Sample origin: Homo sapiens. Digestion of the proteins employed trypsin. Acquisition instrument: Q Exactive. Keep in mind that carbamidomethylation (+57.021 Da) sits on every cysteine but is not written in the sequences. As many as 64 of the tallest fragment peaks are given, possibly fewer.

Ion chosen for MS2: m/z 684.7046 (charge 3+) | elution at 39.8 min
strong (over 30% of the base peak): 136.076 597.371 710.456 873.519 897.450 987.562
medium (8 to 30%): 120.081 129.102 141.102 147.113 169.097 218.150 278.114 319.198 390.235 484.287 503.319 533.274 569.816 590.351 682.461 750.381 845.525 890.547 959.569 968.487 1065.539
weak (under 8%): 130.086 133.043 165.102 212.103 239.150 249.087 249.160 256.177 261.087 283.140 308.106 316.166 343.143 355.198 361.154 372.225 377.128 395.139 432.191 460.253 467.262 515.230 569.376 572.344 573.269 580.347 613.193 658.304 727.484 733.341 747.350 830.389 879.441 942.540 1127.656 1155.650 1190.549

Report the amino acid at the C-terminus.
K = lysine.

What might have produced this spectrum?
1. VRVELLYNPAFCSLATAK 0.99

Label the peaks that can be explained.
ion	m/z
b6	710.456
b8	987.562
immonium Y	136.076
y8	897.450
b7	873.519
b5	597.371
y7	750.381
y10	1065.539
a6	682.461
a7	845.525
b2-NH3^2	120.081
y10^2	533.274
internal-YN	278.114
y6	590.351
internal-PA	169.097
y3	319.198
b4	484.287
y9	968.487
y4	390.235
a8	959.569
internal-PA-CO	141.102
b10-NH3^2	569.816
y1	147.113
y2	218.150
y1-H2O	129.102
y5	503.319
internal-FC	308.106
a5	569.376
a10	1127.656
y1-NH3	130.086
internal-CSL	361.154
b2-NH3	239.150
b10	1155.650
internal-PAF	316.166
internal-NP	212.103
internal-CSLA	432.191
internal-FCS	395.139
y4-H2O	372.225
internal-CSL-H2O	343.143
y8-H2O	879.441
internal-FCS-H2O	377.128
b2	256.177
immonium C(cam)	133.043
y6-H2O	572.344
b4-NH3	467.262
b5-NH3	580.347
internal-NPA	283.140

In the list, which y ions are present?
y1, y2, y3, y4, y5, y6, y7, y8, y9 and y10.